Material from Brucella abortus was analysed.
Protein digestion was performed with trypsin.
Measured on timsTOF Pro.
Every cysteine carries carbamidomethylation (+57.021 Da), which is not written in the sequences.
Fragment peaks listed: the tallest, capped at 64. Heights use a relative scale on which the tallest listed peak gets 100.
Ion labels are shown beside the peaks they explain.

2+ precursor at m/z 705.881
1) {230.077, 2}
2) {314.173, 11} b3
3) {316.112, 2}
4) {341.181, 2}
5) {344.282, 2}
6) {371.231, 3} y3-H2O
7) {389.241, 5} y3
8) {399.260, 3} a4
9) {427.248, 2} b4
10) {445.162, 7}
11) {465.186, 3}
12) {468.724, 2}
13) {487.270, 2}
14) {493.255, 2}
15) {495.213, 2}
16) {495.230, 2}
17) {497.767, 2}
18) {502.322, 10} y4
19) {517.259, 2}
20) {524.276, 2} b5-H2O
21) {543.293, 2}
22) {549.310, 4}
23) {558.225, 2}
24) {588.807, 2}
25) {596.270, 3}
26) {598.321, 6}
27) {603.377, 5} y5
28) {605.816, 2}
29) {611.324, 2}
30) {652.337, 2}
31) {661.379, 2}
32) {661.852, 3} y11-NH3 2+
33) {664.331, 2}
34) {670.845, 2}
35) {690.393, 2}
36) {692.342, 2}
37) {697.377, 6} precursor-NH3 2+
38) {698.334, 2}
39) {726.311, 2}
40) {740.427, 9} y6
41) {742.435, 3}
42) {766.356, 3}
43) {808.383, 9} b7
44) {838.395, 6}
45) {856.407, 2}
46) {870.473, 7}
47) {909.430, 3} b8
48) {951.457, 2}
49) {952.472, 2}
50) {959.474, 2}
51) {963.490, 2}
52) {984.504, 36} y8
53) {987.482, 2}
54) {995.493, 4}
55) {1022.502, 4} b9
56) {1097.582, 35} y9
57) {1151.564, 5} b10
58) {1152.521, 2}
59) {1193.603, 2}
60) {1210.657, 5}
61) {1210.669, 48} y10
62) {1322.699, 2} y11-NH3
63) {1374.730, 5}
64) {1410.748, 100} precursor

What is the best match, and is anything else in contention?
AELIDEHTIELK [confident, 99%]

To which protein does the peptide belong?
Glutathione reductase (gor, Q57DB7), residues 115 to 126.

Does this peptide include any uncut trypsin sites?
The peptide contains none.

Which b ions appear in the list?
b3, b4, b7, b8, b9 and b10.

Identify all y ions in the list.
y3, y4, y5, y6, y8, y9 and y10.